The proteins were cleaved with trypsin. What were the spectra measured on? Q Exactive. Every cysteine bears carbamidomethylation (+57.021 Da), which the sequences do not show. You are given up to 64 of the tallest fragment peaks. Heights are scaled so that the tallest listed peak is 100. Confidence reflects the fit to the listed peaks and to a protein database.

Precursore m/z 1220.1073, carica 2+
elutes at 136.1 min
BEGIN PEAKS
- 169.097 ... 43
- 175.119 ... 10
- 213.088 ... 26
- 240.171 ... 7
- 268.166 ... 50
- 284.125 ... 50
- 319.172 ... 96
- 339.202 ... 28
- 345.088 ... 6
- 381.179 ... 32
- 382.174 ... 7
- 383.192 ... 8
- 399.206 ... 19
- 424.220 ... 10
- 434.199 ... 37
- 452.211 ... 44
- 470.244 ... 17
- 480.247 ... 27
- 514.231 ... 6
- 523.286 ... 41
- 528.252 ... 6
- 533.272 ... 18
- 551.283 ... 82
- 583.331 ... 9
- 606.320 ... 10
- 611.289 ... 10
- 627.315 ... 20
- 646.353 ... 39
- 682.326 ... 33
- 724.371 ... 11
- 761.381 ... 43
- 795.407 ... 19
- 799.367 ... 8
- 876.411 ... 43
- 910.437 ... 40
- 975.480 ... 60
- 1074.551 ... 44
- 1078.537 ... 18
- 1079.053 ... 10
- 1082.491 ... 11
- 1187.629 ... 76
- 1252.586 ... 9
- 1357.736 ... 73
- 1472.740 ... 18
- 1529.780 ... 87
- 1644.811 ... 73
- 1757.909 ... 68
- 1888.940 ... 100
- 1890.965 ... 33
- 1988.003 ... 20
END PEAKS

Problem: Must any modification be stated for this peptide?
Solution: No, none to report.

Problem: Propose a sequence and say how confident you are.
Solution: APDPAVMLDGDGILVVDDLVDSGR [very high]

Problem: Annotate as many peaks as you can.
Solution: 169.097 [b2], 175.119 [y1], 213.088 [int(PD)], 268.166 [int(PAV)], 284.125 [b3], 319.172 [y3], 381.179 [b4], 383.192 [int(DPAV)], 399.206 [int(PAVM)], 424.220 [a5], 434.199 [y4], 452.211 [b5], 480.247 [int(PDPAV)], 523.286 [a6], 533.272 [y5], 551.283 [b6], 611.289 [int(PDPAVM)], 627.315 [int(PAVMLD)], 646.353 [y6], 682.326 [b7], 761.381 [y7], 795.407 [b8], 876.411 [y8], 910.437 [b9], 975.480 [y9], 1074.551 [y10], 1078.537 [y21^2], 1082.491 [b11], 1187.629 [y11], 1252.586 [b13], 1357.736 [y13], 1472.740 [y14], 1529.780 [y15], 1644.811 [y16], 1757.909 [y17], 1888.940 [y18], 1988.003 [y19]

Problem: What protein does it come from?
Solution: Xanthine-guanine phosphoribosyltransferase (gpt, A1B0C3), residues 84 to 107.

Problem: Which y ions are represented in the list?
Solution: y1, y3, y4, y5, y6, y7, y8, y9, y10, y11, y13, y14, y15, y16, y17, y18, y19 and y21.